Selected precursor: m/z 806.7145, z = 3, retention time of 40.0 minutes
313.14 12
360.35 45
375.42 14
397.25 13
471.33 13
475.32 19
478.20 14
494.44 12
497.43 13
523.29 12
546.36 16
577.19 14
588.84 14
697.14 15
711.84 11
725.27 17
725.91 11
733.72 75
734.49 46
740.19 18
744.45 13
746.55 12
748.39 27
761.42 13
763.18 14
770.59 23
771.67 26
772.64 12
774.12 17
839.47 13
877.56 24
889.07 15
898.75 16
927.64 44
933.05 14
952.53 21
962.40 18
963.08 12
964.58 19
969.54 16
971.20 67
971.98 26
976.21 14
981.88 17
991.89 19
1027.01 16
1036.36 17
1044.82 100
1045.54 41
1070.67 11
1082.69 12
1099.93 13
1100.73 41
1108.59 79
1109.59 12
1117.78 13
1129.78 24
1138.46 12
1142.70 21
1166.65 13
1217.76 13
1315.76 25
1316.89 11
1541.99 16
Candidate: TTQFSC[Carbamidomethyl]NLGQKFEETTADGRK, probability 0.99
Theoretical neutral mass: 2417.1281 Da
Precursor mass error: -2.7 ppm
Explained intensity: 43%
Backbone bonds with an ion: 12 of 20
Order taken from the database: G9-E13, G19-K21
Interpreted peaks:
m/z 313.14: b3-H2O
m/z 360.35: y3
m/z 475.32: y4
m/z 478.20: b4
m/z 546.36: y5
m/z 725.27: b6
m/z 733.72: y13²⁺ or y19-H2O³⁺
m/z 748.39: y7
m/z 771.67: b13²⁺
m/z 839.47: b7
m/z 877.56: y8
m/z 927.64: y16²⁺
m/z 952.53: b8
m/z 971.20: y17²⁺
m/z 1044.82: y18²⁺
m/z 1108.59: y19²⁺

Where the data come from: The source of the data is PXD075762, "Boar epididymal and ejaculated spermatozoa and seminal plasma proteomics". The sample originates from Sus scrofa domesticus. Recorded for this sample: strain: Pietrain; material: epididymal spermatozoa; health: mature fertile; fraction: gel band 18; extract: SDS extraction, SDS-PAGE in-gel tryptic digest. Cleaved with trypsin. Instrument: LTQ Orbitrap Velos (fragmentation by CID). Low-resolution MS/MS; allow 0.5 m/z on fragment masses.